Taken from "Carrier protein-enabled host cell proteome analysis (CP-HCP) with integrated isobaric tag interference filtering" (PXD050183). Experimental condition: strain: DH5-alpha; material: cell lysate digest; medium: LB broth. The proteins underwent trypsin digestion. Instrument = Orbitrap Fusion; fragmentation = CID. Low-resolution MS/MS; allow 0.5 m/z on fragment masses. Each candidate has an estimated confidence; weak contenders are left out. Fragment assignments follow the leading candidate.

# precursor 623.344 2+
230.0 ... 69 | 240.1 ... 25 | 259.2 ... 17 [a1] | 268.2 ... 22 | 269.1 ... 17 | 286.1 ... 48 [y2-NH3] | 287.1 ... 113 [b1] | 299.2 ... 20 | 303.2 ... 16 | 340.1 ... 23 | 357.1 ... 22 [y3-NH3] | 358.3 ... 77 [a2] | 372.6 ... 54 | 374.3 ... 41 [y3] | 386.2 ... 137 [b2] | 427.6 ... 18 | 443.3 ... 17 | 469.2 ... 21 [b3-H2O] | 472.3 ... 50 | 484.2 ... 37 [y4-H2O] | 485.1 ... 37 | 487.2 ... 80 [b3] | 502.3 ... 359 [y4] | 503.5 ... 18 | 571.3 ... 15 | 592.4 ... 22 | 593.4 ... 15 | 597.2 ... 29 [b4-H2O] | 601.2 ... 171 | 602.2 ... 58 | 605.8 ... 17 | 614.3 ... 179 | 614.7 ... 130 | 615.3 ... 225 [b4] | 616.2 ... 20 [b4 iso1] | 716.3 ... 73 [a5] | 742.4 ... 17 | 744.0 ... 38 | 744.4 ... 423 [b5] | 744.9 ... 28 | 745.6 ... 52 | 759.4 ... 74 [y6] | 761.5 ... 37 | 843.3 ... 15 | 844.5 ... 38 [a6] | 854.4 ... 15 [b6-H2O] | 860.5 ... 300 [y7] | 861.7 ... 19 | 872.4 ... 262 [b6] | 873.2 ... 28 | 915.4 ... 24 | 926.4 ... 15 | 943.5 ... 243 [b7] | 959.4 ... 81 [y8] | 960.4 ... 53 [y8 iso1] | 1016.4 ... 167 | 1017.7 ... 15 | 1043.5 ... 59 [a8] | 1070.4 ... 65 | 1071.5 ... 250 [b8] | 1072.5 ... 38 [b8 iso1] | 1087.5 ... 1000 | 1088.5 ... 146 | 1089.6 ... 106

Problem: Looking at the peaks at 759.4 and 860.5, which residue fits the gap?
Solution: The two peaks differ by 101.1; this matches threonine (T), residue mass 101.0.

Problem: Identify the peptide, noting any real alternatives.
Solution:
1. [+229.1629]-GVTQEQAQR: confident

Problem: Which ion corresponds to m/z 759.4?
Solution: m/z: 759.4 | Ion: y6 | Description: the last 6 residues (QEQAQR), charge 1+

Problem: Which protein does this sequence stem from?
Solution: NADP-dependent malic enzyme (maeB, P76558), residues 522 to 530.